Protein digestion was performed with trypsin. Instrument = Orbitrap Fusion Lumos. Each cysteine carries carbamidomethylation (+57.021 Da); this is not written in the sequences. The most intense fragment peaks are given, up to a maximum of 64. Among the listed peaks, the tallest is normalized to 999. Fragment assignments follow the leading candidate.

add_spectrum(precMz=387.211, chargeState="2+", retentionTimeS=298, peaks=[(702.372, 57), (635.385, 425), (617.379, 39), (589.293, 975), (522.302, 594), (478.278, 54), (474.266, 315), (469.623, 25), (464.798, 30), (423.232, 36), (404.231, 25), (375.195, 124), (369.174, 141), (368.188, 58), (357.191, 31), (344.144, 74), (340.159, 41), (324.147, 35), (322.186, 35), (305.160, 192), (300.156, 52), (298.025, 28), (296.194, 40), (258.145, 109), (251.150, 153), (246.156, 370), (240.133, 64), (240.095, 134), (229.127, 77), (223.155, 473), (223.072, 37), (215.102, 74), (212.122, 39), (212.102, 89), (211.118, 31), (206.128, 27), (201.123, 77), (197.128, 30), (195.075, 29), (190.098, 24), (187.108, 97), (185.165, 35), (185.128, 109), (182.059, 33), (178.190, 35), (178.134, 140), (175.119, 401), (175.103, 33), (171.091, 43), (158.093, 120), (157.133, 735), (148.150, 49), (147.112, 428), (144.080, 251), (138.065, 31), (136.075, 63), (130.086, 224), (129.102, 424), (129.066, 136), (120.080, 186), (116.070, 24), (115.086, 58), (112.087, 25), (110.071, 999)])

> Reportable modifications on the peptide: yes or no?
No.

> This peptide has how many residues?
7 amino acid residues.

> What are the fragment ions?
175.119 → y1 +R
246.156 → y2 +A
375.195 → y3 +E
474.266 → y4 +V
589.293 → y5 +D
702.372 → y6 +L
185.128 → b2 +AL
300.156 → b3 +D
158.093 → y1-17
229.127 → y2-17
357.191 → y3-18
157.133 → a2
344.144 → internal DVE
112.087 → Imm-R-17

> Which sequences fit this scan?
ALDVEAR
Confidence in the match: 0.99
Could also be: n/a

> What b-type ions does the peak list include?
b2 and b3.

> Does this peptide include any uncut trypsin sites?
There are none.

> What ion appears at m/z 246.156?
m/z 246.156 represents y2, namely the last 2 residues (AR), charge 1+.

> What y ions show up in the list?
y1, y2, y3, y4, y5 and y6.